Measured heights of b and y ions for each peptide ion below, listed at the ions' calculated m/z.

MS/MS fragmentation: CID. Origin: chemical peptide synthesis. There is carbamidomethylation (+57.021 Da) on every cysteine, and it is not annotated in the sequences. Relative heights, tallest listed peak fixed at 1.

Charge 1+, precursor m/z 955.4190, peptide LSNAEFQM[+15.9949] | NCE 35
294.1118, 0.170 "y2"
315.1663, 0.040 "b3"
386.2034, 0.040 "b4"
441.1802, 0.710 "y3"
515.2460, 0.170 "b5"
570.2228, 0.130 "y4"
641.2599, 0.170 "y5"
662.3144, 0.380 "b6"
755.3029, 0.570 "y6"
790.3730, 1.000 "b7"
842.3349, 0.050 "y7"

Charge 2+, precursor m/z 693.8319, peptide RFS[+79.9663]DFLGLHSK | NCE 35
234.1448, 0.120 "y2"
271.1583, 0.060 "y5²⁺"
304.1768, 0.360 "b2"
327.7003, 0.060 "y6²⁺"
367.1389, 0.030 "b5²⁺"
371.2037, 0.400 "y3"
401.2345, 0.140 "y7²⁺"
423.6809, 0.140 "b6²⁺"
452.1917, 0.290 "b7²⁺"
458.7480, 0.040 "y8²⁺"
471.1752, 0.090 "b3"
484.2878, 0.180 "y4"
508.7337, 0.160 "b8²⁺"
541.3093, 0.730 "y5"
542.2472, 0.390 "y9²⁺"
577.2631, 0.700 "b9²⁺"
586.2021, 0.730 "b4"
615.7814, 0.270 "y10²⁺"
620.7792, 0.980 "b10²⁺"
654.3933, 0.870 "y6"
733.2705, 0.190 "b5"
801.4617, 1.000 "y7"
846.3546, 0.510 "b6"
903.3760, 0.120 "b7"
916.4887, 0.520 "y8"
1016.4601, 0.670 "b8"
1083.4871, 0.210 "y9"
1153.5190, 0.200 "b9"
1240.5510, 0.060 "b10"

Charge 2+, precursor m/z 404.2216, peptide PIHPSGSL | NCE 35
132.1019, 0.190 "y1"
211.1441, 0.040 "b2"
219.1339, 0.130 "y2"
266.6476, 0.010 "b5²⁺"
276.1554, 0.060 "y3"
295.1583, 0.050 "b6²⁺"
338.6743, 0.600 "b7²⁺"
348.2030, 0.810 "b3"
363.1874, 0.030 "y4"
445.2558, 0.040 "b4"
460.2402, 1.000 "y5"
532.2878, 0.180 "b5"
589.3093, 0.220 "b6"
597.2991, 0.100 "y6"
676.3413, 0.680 "b7"
710.3832, 0.050 "y7"

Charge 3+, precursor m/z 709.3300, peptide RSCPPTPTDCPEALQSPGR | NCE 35
232.1404, 0.010 "y2"
244.1404, 0.010 "b2"
329.1932, 0.330 "y3"
350.1658, 0.060 "b6²⁺"
398.6922, 0.010 "b7²⁺"
404.1711, 0.150 "b3"
416.2252, 0.770 "y4"
449.2160, 0.020 "b8²⁺"
477.7538, 0.740 "y9²⁺"
501.2238, 0.020 "b4"
506.7295, 0.030 "b9²⁺"
544.2838, 0.520 "y5"
557.7691, 0.260 "y10²⁺"
586.7448, 0.750 "b10²⁺"
615.2826, 0.040 "y11²⁺"
635.2712, 0.060 "b11²⁺"
657.3679, 0.350 "y6"
699.3243, 0.600 "b6"
728.4050, 0.170 "y7"
735.3110, 0.510 "b13²⁺"
791.8531, 0.820 "b14²⁺"
813.3831, 0.010 "y15²⁺"
855.8823, 1.000 "b15²⁺"
857.4476, 0.100 "y8"
861.9094, 0.250 "y16²⁺"
897.4247, 0.060 "b8"
899.3984, 0.590 "b16²⁺"
941.9247, 0.050 "y17²⁺"
947.9247, 0.020 "b17²⁺"
954.5003, 0.620 "y9"
976.4355, 0.050 "b18²⁺"
1012.4517, 0.180 "b9"
1114.5310, 0.070 "y10"
1172.4823, 0.280 "b10"
1229.5579, 0.030 "y11"
1427.6583, 0.020 "y13"

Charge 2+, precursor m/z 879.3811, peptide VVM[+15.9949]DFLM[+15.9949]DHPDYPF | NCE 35
263.1390, 0.140 "y2"
346.1795, 0.030 "b3"
426.2024, 0.090 "y3"
445.6876, 0.030 "y7²⁺"
519.2053, 0.030 "y8²⁺"
541.2293, 0.040 "y4"
560.7437, 0.050 "b9²⁺"
608.2748, 0.020 "b5"
609.2701, 0.090 "b10²⁺"
638.2820, 0.090 "y5"
649.2816, 0.050 "y10²⁺"
706.7950, 0.060 "y11²⁺"
721.3589, 0.130 "b6"
748.3152, 0.590 "b12²⁺"
775.3409, 0.230 "y6"
780.3127, 0.480 "y12²⁺"
796.8416, 0.190 "b13²⁺"
829.8469, 0.250 "y13²⁺"
868.3943, 0.150 "b7"
890.3679, 0.090 "y7"
983.4213, 0.040 "b8"
1037.4033, 0.320 "y8"
1120.4802, 0.120 "b9"
1150.4874, 0.170 "y9"
1217.5330, 0.080 "b10"
1297.5558, 0.150 "y10"
1332.5599, 0.150 "b11"
1412.5828, 0.130 "y11"
1495.6232, 1.000 "b12"
1559.6182, 0.090 "y12"
1592.6760, 0.040 "b13"

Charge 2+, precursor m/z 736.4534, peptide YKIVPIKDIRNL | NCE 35
292.1656, 0.060 "b2"
402.2459, 0.030 "y3"
405.2496, 0.090 "b3"
436.2716, 0.020 "y7²⁺"
484.7980, 0.080 "y8²⁺"
504.3181, 0.250 "b4"
515.3300, 0.550 "y4"
534.3322, 0.050 "y9²⁺"
590.8743, 0.050 "y10²⁺"
601.3708, 0.030 "b5"
613.8846, 0.060 "b10²⁺"
630.3569, 0.050 "y5"
654.9218, 0.040 "y11²⁺"
670.9061, 1.000 "b11²⁺"
714.4549, 0.030 "b6"
758.4519, 0.050 "y6"
842.5499, 0.020 "b7"
871.5359, 0.020 "y7"
957.5768, 0.280 "b8"
968.5887, 0.810 "y8"
1067.6571, 0.150 "y9"
1180.7412, 0.140 "y10"
1340.8049, 0.020 "b11"

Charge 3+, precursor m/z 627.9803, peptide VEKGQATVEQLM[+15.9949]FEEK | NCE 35
229.1183, 0.090 "b2"
276.1554, 0.180 "y2"
307.1689, 0.010 "b6²⁺"
350.1545, 0.020 "y5²⁺"
357.2133, 0.140 "b3"
405.1980, 0.150 "y3"
406.6966, 0.270 "y6²⁺"
414.2347, 0.010 "b4"
470.7259, 0.190 "y7²⁺"
471.7482, 0.310 "b9²⁺"
535.7775, 0.670 "b10²⁺"
542.2933, 0.200 "b5"
552.2664, 0.670 "y4"
584.7814, 0.340 "y9²⁺"
592.3195, 0.490 "b11²⁺"
613.3304, 0.240 "b6"
635.3052, 0.020 "y10²⁺"
665.8372, 0.430 "b12²⁺"
670.8237, 0.110 "y11²⁺"
699.3018, 1.000 "y5"
714.3781, 0.350 "b7"
734.8530, 0.010 "y12²⁺"
739.3714, 0.190 "b13²⁺"
763.3638, 0.110 "y13²⁺"
803.8927, 0.550 "b14²⁺"
812.3859, 0.730 "y6"
813.4465, 0.630 "b8"
827.4113, 0.710 "y14²⁺"
868.4140, 0.640 "b15²⁺"
891.9326, 0.070 "y15²⁺"
940.4445, 0.530 "y7"
942.4891, 0.240 "b9"
1069.4871, 0.550 "y8"
1070.5476, 0.280 "b10"
1168.5554, 0.060 "y9"
1183.6317, 0.020 "b11"
1269.6031, 0.020 "y10"

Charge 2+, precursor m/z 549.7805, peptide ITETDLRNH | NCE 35
156.0768, 0.031 "y1"
215.1390, 0.122 "b2"
270.1197, 0.071 "y2"
327.6695, 0.031 "y5²⁺"
344.1816, 0.020 "b3"
378.1934, 0.092 "y6²⁺"
426.2208, 0.184 "y3"
442.7147, 0.408 "y7²⁺"
445.2293, 0.041 "b4"
472.2458, 0.051 "b8²⁺"
493.2385, 1.000 "y8²⁺"
539.3049, 0.418 "y4"
560.2562, 0.071 "b5"
654.3318, 0.224 "y5"
673.3403, 0.020 "b6"
755.3795, 0.388 "y6"
829.4414, 0.102 "b7"
884.4221, 0.428 "y7"
943.4843, 0.214 "b8"
985.4697, 0.071 "y8"

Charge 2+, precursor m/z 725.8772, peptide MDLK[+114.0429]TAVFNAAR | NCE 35
246.1561, 0.040 "y2"
247.0747, 0.040 "b2"
317.1932, 0.080 "y3"
339.1901, 0.010 "y6²⁺"
360.1588, 0.040 "b3"
374.7086, 0.020 "y7²⁺"
387.6944, 0.010 "b6²⁺"
425.2325, 0.010 "y8²⁺"
431.2361, 0.230 "y4"
510.7628, 0.120 "b8²⁺"
546.3015, 0.210 "y9²⁺"
567.7842, 0.010 "b9²⁺"
578.3045, 0.730 "y5"
602.2966, 0.470 "b4"
602.8435, 0.600 "y10²⁺"
603.3028, 0.170 "b10²⁺"
638.8214, 0.030 "b11²⁺"
660.3569, 0.110 "y11²⁺"
677.3729, 0.410 "y6"
703.3444, 0.380 "b5"
748.4100, 0.480 "y7"
774.3815, 0.190 "b6"
849.4577, 1.000 "y8"
873.4499, 0.330 "b7"
1020.5182, 0.160 "b8"
1091.5956, 0.100 "y9"
1134.5612, 0.050 "b9"
1205.5983, 0.060 "b10"
1276.6354, 0.060 "b11"

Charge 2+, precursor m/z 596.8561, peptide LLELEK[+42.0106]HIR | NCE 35
175.1190, 0.090 "y1"
227.1754, 0.320 "b2"
288.2030, 0.270 "y2"
298.1874, 0.040 "y4²⁺"
356.2180, 0.330 "b3"
362.7086, 0.010 "y5²⁺"
419.2507, 0.230 "y6²⁺"
425.2619, 0.450 "y3"
469.3021, 0.090 "b4"
483.7720, 0.990 "y7²⁺"
509.8002, 0.020 "b8²⁺"
540.3140, 0.660 "y8²⁺"
724.4100, 0.810 "y5"
768.4502, 0.090 "b6"
837.4941, 0.860 "y6"
905.5091, 0.310 "b7"
966.5367, 1.000 "y7"
1018.5931, 0.360 "b8"
1079.6207, 0.030 "y8"

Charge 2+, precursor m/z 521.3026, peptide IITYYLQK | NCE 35
227.1754, 0.260 "b2"
328.2231, 0.040 "b3"
388.2554, 0.010 "y3"
408.2185, 0.030 "y6²⁺"
551.3188, 0.040 "y4"
714.3821, 0.080 "y5"
767.4338, 0.010 "b6"
815.4298, 1.000 "y6"
895.4924, 0.030 "b7"
928.5139, 0.020 "y7"

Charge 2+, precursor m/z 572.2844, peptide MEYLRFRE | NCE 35
261.0904, 0.190 "b2"
304.1616, 0.050 "y2"
360.7112, 0.020 "y5²⁺"
420.7073, 0.010 "b6²⁺"
424.1537, 0.110 "b3"
442.2429, 1.000 "y6²⁺"
451.2299, 0.180 "y3"
498.7578, 0.380 "b7²⁺"
506.7642, 0.190 "y7²⁺"
537.2377, 0.010 "b4"
693.3389, 0.100 "b5"
720.4152, 0.020 "y5"
840.4073, 0.020 "b6"
883.4785, 0.090 "y6"
996.5084, 0.030 "b7"
1012.5211, 0.010 "y7"

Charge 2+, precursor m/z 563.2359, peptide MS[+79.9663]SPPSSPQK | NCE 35
275.1714, 0.010 "y2"
299.0461, 0.240 "b2"
370.7005, 0.310 "y7²⁺"
372.2242, 0.270 "y3"
386.0782, 0.180 "b3"
414.2165, 0.130 "y8²⁺"
459.2562, 0.340 "y4"
483.1309, 0.020 "b4"
497.7157, 0.070 "y9²⁺"
546.2882, 0.070 "y5"
643.3409, 0.260 "y6"
667.2157, 0.110 "b6"
740.3937, 1.000 "y7"
754.2477, 0.050 "b7"
827.4258, 0.390 "y8"
979.3591, 0.120 "b9"
994.4241, 0.110 "y9"